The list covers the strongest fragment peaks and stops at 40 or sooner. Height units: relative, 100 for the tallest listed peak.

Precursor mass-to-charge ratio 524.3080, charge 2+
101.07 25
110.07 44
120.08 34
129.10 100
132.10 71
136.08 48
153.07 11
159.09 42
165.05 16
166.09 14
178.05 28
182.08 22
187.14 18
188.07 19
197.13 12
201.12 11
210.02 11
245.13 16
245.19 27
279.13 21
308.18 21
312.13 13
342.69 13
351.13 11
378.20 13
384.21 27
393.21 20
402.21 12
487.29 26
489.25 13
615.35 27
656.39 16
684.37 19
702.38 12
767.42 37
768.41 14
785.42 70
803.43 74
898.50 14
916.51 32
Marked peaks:
imm. Q: 101.07
y1: 132.10
SL internal: 201.12
y2: 245.19
b6++: 308.18
b7-H2O++: 342.69
b8-H2O++: 393.21
b8++: 402.21
b5: 487.29
b6: 615.35
y6-H2O: 656.39
b7-H2O: 684.37
b7: 702.38
b8-H2O: 785.42
b8: 803.43
b9-H2O: 898.50
b9: 916.51
Top candidate: KGTSLQSTIL
How sure: 0.98
Modified residues: none; Elemental formula: C45H82N12O16; Theoretical neutral mass: 1046.5972 Da; Precursor mass error: +4.1 ppm; Bond coverage: 5 of 9; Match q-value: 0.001; Protein match: Lon protease homolog 2, peroxisomal (LONP2, Q86WA8); Taxon: Homo sapiens; Order taken from the database: K1-L5

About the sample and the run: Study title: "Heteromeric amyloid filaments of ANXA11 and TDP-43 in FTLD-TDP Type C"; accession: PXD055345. Sample organism: Homo sapiens. Digestion: chymotrypsin. Spectra were acquired by HCD fragmentation; the instrument was Q Exactive Plus.